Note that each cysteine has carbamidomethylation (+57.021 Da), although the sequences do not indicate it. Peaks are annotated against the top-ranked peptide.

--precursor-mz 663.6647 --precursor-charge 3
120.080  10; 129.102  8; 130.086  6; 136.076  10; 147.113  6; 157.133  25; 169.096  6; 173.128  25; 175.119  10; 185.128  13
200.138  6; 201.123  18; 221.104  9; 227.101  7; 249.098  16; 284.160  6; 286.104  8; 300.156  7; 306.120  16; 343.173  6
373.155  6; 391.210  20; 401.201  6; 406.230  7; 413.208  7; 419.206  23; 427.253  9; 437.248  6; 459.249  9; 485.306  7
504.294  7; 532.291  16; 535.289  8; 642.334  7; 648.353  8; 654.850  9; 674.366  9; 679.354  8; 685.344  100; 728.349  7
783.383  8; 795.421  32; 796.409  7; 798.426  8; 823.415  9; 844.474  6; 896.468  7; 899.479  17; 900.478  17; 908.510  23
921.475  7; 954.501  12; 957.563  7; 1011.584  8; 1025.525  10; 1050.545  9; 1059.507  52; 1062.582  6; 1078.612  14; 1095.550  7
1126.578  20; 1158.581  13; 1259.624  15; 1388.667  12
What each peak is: y1 = 175.119; y3 = 459.249; y5 = 685.344; y5^2+ = 343.173; y6 = 798.426; y7 = 899.479; y8 = 1059.507; y9 = 1158.581; y10 = 1259.624; y11 = 1388.667; b2 = 185.128; b3 = 300.156; b4 = 401.201; y6-NH3^2+ = 391.210; a2 = 157.133; F immonium = 120.080; y7 isotope = 900.478
Candidate: LADTSLETVCTLPEFHR
Confidence in the match: firm
Modified residues: only the fixed ones
Formula: C86H137N23O29S
Explained intensity: 41%
Protein match: Long-chain fatty acid CoA ligase, putative (TGME49_243800, S8FA45)
Location: 670-686

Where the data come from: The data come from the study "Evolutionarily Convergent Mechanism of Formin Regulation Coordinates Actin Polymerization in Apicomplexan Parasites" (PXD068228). The sample material stems from Toxoplasma gondii ME49. Digested with trypsin. Instrument = Orbitrap Eclipse.